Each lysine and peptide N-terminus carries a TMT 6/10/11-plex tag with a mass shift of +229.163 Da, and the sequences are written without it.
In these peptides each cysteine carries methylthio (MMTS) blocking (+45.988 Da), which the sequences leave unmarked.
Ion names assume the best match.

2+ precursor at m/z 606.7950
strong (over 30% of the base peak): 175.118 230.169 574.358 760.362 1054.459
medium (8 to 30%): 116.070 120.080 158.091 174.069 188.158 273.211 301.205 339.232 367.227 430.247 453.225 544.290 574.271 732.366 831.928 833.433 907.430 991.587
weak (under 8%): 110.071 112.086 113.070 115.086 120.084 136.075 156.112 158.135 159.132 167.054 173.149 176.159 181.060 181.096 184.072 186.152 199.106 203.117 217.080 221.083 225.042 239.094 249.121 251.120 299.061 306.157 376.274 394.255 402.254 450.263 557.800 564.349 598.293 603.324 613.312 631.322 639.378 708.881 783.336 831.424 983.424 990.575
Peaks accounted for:
230.169  cleaved tag
175.118  y1
760.362  b5
120.080  imm F
907.430  b6
158.091  y1-NH3
430.247  b2
544.290  b3
453.225  y3
273.211  a1
301.205  b1
732.366  a5
631.322  b4
603.324  a4
112.086  imm R-NH3
402.254  a2
783.336  y6
306.157  y2
613.312  b4-H2O
Best match: AENSEFMR 99%
Mods: only the fixed ones | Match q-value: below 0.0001 | Taxon: Rattus norvegicus

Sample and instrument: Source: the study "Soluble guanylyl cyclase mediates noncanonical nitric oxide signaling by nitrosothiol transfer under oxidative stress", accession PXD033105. Species in the dataset: Mus musculus and Rattus norvegicus. Cleaved with trypsin. The data come from Q Exactive HF.